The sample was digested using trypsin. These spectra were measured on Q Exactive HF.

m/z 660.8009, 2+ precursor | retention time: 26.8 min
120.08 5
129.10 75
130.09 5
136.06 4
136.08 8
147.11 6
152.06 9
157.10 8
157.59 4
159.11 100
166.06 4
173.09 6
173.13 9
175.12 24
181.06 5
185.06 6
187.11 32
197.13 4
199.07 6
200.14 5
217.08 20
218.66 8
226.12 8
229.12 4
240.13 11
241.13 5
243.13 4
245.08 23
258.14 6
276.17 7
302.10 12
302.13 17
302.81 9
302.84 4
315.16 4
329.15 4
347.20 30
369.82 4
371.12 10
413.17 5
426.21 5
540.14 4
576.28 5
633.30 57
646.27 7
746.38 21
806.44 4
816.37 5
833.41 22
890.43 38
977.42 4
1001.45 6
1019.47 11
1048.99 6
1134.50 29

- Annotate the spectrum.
  175.12 → y1 +R
276.17 → y2 +T
347.20 → y3 +A
576.28 → y5 +ND
633.30 → y6 +G
746.38 → y7 +L
833.41 → y8 +S
890.43 → y9 +G
1019.47 → y10 +E
1134.50 → y11 +D
187.11 → b2 +SV
302.13 → b3 +D
1001.45 → y10-H2O
413.17 → b4-H2O
159.11 → a2
173.09 → internal AT
217.08 → internal DE-CO
245.08 → internal DE
302.10 → internal DEG
315.16 → internal GSLG

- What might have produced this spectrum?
  SVDEGSLGNDATR (confidence 0.90)

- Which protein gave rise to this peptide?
  Eisosome protein 1 (ALT_0790, A0AAN4PBB5, Aspergillus lentulus), residues 766 to 778 (other genes whose proteins hold it: 3).

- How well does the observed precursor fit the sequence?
  The theoretical m/z is 660.8049, which gives an error of -6.1 ppm.

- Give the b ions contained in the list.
  b2 and b3.